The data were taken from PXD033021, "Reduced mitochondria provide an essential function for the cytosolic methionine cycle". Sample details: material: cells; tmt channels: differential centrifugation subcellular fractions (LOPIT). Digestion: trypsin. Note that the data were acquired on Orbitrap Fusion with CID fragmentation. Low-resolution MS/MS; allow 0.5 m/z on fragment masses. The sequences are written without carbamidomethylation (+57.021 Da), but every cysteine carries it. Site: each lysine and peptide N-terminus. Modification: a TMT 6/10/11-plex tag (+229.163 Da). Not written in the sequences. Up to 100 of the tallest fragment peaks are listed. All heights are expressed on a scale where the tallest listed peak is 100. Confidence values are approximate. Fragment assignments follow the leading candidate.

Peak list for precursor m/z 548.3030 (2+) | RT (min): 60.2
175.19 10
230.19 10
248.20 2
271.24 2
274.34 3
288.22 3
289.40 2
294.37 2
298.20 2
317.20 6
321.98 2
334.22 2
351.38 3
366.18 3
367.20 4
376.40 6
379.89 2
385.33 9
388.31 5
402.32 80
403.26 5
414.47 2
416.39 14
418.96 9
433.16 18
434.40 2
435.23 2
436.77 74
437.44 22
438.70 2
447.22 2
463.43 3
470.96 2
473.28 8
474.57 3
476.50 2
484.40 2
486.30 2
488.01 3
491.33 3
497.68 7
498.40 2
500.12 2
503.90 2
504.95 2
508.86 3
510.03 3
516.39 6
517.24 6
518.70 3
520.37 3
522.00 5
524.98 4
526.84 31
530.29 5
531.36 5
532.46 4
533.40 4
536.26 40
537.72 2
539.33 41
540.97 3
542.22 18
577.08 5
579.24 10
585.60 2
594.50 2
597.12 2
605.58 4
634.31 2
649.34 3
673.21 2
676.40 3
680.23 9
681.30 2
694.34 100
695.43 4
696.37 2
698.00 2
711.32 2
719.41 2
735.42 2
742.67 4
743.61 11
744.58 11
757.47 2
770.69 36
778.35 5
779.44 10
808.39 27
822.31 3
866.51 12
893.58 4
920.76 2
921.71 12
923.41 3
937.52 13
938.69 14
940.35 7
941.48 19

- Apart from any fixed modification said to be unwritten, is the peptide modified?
  No modification to report.

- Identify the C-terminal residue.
  Arginine (R).

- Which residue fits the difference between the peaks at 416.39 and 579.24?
  It works out to 162.85, which fits tyrosine (Y) (residue mass 163.06).

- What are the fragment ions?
  y1 (175.19); y2 (288.22); y3 (402.32); y5 (680.23); y6 (779.44); b1 (317.20); b2 (416.39); b3 (579.24); b4 (694.34); b5 (808.39); y2-NH3 (271.24); y3-NH3 (385.33); b4-H2O (676.40); a2 (388.31); prec-H2O++ (539.33); y3 isotope (403.26); y5 isotope (681.30); b4 isotope (695.43)

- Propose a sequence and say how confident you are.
  SVYDNIR - 99%

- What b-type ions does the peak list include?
  b1, b2, b3, b4 and b5.